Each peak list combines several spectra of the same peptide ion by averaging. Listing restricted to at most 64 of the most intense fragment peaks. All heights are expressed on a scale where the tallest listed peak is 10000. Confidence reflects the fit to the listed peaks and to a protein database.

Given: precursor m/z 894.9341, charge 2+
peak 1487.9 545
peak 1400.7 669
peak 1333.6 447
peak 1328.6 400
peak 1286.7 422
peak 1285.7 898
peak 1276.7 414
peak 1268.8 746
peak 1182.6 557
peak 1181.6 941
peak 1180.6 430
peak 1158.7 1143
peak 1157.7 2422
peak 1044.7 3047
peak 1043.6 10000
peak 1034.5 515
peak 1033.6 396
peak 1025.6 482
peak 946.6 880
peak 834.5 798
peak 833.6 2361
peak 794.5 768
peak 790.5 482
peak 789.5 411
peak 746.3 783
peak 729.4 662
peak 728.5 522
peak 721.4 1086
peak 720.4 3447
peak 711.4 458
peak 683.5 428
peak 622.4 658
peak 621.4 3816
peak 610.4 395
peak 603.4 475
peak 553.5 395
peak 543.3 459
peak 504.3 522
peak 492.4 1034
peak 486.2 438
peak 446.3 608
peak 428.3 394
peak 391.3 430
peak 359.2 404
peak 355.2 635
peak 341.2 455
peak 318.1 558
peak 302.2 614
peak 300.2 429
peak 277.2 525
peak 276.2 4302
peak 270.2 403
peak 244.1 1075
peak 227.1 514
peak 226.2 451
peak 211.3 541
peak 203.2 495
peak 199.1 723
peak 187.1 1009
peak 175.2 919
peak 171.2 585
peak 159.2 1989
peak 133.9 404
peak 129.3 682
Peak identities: 159.2 (a2+) | 175.2 (y1+) | 187.1 (b2+) | 276.2 (y2+) | 302.2 (b3+) | 391.3 (y3+) | 486.2 (b5-H2O+) | 492.4 (y4+) | 504.3 (b5+) | 621.4 (y5+) | 622.4 (y5+ M+1) | 720.4 (y6+) | 721.4 (y6+ M+1) | 728.5 (b7-H2O+) | 729.4 (b7-NH3+) | 746.3 (b7+) | 833.6 (y7+) | 834.5 (y7+ M+1) | 946.6 (y8+) | 1025.6 (y9-H2O+) | 1043.6 (y9+) | 1044.7 (y9+ M+1) | 1157.7 (y10+) | 1158.7 (y10+ M+1) | 1268.8 (y11-NH3+) | 1285.7 (y11+) | 1286.7 (y11+ M+1) | 1400.7 (y12+) | 1487.9 (y13+)
Top candidate: SVDSDQNPLLVETDTR, probability 0.99
Elemental formula: C73H121N21O31 | Intensity explained: 72% | Bond coverage: 14 of 15 | Residues the ladder does not order: S1-V2

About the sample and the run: Species sampled: Zea mays. Fragmented by HCD. Fragment m/z values are accurate only to about 0.5.